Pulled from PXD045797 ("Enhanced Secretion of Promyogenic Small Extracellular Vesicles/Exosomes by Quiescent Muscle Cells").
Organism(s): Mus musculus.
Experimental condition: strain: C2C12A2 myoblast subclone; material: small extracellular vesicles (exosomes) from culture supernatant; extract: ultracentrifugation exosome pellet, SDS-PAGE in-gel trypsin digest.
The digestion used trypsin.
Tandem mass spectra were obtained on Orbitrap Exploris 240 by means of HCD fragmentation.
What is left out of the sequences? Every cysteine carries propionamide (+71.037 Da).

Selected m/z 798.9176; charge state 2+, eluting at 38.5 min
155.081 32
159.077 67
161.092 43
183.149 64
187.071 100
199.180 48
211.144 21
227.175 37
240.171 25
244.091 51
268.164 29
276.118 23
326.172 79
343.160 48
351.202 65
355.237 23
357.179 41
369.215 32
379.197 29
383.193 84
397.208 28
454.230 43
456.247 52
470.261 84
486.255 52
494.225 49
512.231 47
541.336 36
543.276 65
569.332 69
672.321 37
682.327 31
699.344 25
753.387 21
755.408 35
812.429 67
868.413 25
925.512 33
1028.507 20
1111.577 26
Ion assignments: 161.092: y(2) +AA, 276.118: y(3) +D, 486.255: y(5) +PI, 543.276: y(6) +G, 672.321: y(7) +E, 1028.507: y(10) +WGI, 227.175: b(2) +LI, 355.237: b(3) +Q, 470.261: b(4) +D, 569.332: b(5) +V, 755.408: b(6) +W, 812.429: b(7) +G, 925.512: b(8) +I, 1111.577: b(10) +EG, 199.180: a(2), 541.336: a(5), 268.164: int. GPI, 326.172: int. PID, 343.160: int. QDV, 357.179: int. IQD, 383.193: int. GPID, 397.208: int. IEGP, 456.247: int. IQDV
Likeliest peptide: LIQDVWGIEGPIDAA, almost certain
Modified residues: none; Elemental formula: C73H113N17O23; Precursor mass error: +0.7 ppm; Intensity explained: 59%; Bond coverage: 11 of 14; Protein: Vitronectin (Vtn, P29788); Position in protein: 194-208; Termini: one end was not made by the enzyme